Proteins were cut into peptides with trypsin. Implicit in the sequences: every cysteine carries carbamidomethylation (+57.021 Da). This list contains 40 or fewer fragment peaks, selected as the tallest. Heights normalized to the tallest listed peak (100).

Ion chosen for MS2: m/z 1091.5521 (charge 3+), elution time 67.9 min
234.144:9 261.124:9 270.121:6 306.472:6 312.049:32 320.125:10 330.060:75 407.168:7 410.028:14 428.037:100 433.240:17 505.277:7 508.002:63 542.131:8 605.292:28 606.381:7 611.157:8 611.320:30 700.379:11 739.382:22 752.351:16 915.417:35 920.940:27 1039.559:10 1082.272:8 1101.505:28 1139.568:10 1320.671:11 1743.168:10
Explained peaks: y2 234.144; y4 433.240; y6 605.292; y7 752.351; y8 915.417; y9 1101.505; b14 1320.671; internal FGD 320.125; internal PPTLMA 611.320
Rank 1: VGTGPTGTIATVHQLPPTLMAQWYFGDAQSK, 60%